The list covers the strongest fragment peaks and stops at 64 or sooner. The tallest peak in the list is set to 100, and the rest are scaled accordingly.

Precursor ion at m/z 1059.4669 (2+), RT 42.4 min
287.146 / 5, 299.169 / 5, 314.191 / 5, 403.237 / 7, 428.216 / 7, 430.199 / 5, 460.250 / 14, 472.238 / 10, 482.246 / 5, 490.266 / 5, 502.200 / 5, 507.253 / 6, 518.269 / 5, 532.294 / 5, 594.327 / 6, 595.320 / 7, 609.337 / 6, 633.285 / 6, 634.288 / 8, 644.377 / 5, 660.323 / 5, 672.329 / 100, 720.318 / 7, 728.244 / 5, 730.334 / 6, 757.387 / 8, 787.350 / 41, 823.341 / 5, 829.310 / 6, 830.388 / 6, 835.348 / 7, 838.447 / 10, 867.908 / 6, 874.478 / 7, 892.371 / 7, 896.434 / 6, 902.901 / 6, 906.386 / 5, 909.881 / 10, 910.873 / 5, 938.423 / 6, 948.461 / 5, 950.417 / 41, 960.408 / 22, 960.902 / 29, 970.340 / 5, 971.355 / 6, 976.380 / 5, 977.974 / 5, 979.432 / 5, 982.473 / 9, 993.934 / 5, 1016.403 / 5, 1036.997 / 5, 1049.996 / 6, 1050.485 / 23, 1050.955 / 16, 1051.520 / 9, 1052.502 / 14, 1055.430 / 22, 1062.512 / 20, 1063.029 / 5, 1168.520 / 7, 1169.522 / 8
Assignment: VVTMSDSDGYIYDPDGIDR
Match probability: 0.99
Mods: none; Molecular formula: C90H136N22O35S; Calculated monoisotopic mass: 2116.9259 Da; Error: -3.1 ppm; Explained intensity: 56%; Bonds covered: 13 of 18; Measured neutral mass: 2116.919 Da
Ion assignments:
- y3, 403.237
- y4, 460.250
- a5, 490.266
- b5, 518.269
- b6, 633.285
- y6, 672.329
- b7, 720.318
- y7, 787.350
- b8, 835.348
- b9, 892.371
- y16^2, 909.881
- y8, 950.417
- y17^2, 960.408
- y17^2 13C, 960.902
- precursor-H2O^2, 1050.485
- precursor-NH3^2, 1050.955
- b10, 1055.430
- b11, 1168.520
- b11 13C, 1169.522

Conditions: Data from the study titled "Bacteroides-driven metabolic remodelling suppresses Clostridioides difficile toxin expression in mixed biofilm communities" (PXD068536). Sample origin: Phocaeicola dorei CL02T00C15. Protease for the digest: trypsin. Instrument | timsTOF Pro.